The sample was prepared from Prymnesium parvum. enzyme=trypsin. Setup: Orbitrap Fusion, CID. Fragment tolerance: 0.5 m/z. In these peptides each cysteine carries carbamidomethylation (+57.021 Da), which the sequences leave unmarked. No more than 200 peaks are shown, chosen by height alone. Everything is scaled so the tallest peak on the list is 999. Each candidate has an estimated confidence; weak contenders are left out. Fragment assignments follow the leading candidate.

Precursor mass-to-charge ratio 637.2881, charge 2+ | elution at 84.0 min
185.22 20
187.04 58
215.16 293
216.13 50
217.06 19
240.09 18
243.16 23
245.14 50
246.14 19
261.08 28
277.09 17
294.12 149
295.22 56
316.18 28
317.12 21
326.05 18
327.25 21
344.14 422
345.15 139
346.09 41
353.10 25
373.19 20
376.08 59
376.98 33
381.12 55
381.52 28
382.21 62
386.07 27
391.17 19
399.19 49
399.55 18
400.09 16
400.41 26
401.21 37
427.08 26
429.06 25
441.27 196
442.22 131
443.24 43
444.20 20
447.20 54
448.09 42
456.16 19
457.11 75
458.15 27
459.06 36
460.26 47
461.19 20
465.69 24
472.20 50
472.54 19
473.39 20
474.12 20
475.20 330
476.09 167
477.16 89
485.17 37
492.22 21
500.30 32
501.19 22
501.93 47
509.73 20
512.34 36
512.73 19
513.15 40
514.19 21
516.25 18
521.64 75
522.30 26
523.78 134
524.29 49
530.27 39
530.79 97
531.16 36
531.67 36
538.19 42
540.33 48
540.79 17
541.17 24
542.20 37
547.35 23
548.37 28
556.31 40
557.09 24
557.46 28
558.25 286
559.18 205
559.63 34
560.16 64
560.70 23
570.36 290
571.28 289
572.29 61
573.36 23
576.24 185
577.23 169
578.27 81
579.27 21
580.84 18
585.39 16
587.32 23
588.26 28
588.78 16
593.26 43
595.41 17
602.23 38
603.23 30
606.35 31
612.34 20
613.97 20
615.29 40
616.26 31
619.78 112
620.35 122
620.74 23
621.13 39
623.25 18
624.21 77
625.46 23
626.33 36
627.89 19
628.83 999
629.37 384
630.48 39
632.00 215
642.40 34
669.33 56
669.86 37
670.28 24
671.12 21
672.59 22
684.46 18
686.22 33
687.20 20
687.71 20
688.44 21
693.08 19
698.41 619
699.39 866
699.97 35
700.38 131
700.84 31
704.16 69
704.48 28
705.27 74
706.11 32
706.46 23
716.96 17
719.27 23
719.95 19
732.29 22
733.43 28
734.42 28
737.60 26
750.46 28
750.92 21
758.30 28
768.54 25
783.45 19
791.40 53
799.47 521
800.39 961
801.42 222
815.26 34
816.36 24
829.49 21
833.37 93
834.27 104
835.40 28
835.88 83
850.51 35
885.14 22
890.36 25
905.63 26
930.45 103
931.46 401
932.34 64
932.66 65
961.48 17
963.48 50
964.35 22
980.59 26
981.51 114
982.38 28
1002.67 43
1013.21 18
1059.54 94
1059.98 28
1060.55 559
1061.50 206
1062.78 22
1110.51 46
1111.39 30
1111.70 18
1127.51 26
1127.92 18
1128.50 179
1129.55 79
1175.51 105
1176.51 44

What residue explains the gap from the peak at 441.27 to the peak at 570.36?
Gap 129.09: glutamate (E), residue mass 129.04.

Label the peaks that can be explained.
294.12 → y2
441.27 → y3
570.36 → y4
698.41 → y6
799.47 → y7
930.45 → y8
1059.54 → y9
215.16 → b2
344.14 → b3
475.20 → b4
576.24 → b5
833.37 → b8
1127.51 → b10
558.25 → b5-18
615.29 → b6-18
316.18 → a3
447.20 → a4

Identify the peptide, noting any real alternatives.
1. VDEMTGAEFFK (99%)

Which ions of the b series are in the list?
b2, b3, b4, b5, b8 and b10.

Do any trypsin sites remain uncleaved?
No site was missed.